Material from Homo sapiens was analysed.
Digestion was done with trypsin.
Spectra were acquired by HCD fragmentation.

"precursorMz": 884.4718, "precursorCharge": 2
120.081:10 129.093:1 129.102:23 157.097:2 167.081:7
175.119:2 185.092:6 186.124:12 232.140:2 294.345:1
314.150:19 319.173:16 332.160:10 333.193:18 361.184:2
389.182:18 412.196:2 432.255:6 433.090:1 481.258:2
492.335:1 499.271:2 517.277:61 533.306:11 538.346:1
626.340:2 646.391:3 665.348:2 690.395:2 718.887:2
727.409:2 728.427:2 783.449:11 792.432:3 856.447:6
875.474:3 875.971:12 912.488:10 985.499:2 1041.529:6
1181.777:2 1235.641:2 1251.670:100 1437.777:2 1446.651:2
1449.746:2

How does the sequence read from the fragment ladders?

The 2+ precursor ion, m/z 884.4718, has neutral mass 1766.929 Da.

y series | from C-terminus | start H2O + H+ (19.018):
y1 175.119: +156.101 = R
y2 232.140: +57.021 = G
y3 319.173: +87.033 = S
y4 432.255: +113.082 = L/I
y5 533.306: +101.051 = T
y6 646.391: +113.085 = L/I
y7 783.449: +137.058 = H
y8 912.488: +129.039 = E
y9 1041.529: +129.041 = E
y11 1251.670: +210.141 = perhaps L/I + P (order unknown)
From the last y ion to the intact peptide (MH+): 516.27 = an open gap

Reading the b ions from the N-terminus, with a proton (1.007) as the start:
b2 185.092: +184.085 = perhaps P + S (order unknown)
b3 332.160: +147.068 = F
b4 389.182: +57.022 = G
b5 517.277: +128.095 = K
b7 727.409: +210.132 = perhaps L/I + P (order unknown)
b8 856.447: +129.038 = E
b9 985.499: +129.052 = E
b11 1235.641: +250.142 = perhaps H + L/I (order unknown)

These steps get as far as [184.085]FGK[210.132]EEHLTLSGR, leaving the gaps open. Leu and Ile weigh the same, so both are written L.

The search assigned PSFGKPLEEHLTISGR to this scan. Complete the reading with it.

184.085 Da is PS, whose residues add up to 184.085.
210.132 Da is PL, whose residues add up to 210.137.
The peptide's calculated mass is 1766.932 Da.

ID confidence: 99%
Annotated peaks:
y1	175.119
y2	232.140
y3	319.173
y4	432.255
y5	533.306
y6	646.391
y7	783.449
y8	912.488
y9	1041.529
y11	1251.670
y11++	626.340
y12++	690.395
y13++	718.887
y14++	792.432
b2	185.092
b3	332.160
b4	389.182
b5	517.277
b7	727.409
b8	856.447
b9	985.499
b11	1235.641
b2-H2O	167.081
b3-H2O	314.150
b5-H2O	499.271
a2	157.097
a4	361.184
prec-H2O++	875.474
prec-NH3++	875.971
internal-GK	186.124
internal-FGK	333.193
F immonium	120.081